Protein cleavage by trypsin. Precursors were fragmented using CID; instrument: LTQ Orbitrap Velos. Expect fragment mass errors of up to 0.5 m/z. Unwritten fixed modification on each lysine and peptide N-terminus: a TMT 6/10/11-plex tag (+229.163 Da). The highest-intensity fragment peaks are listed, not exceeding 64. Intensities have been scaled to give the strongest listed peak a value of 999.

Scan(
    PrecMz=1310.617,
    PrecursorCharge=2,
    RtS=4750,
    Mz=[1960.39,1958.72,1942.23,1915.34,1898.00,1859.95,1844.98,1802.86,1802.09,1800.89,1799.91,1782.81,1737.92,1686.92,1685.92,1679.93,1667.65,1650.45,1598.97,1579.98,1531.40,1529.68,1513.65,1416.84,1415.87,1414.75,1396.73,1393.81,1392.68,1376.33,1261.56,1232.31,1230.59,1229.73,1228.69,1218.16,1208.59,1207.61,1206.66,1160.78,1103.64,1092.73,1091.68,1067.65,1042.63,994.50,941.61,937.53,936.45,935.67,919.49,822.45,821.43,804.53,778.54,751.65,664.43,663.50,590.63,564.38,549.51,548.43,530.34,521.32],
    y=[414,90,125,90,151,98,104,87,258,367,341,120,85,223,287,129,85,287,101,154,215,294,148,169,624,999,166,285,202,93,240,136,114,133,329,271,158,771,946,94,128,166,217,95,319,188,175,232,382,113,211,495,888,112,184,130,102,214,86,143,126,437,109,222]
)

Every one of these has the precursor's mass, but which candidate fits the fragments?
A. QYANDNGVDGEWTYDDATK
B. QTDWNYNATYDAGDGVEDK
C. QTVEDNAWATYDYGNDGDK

Candidate A, QYANDNGVDGEWTYDDATK. A count of matched b and y ions gives 18 for A, 1 for B and 3 for C.

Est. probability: 0.99
Peaks accounted for:
521.32,b2
530.34,y3-H2O
548.43,y3
549.51,y3 iso1
564.38,a3
663.50,y4
664.43,y4 iso1
778.54,y5
804.53,b5-NH3
821.43,b5
822.45,b5 iso1
941.61,y6
1042.63,y7
1091.68,b8
1092.73,b8 iso1
1206.66,b9
1207.61,b9 iso1
1228.69,y8
1229.73,y8 iso1
1392.68,b11
1396.73,y10-H2O
1414.75,y10
1415.87,y10 iso1
1529.68,y11
1679.93,b13
1685.92,y13
1686.92,y13 iso1
1799.91,y14
1800.89,y14 iso1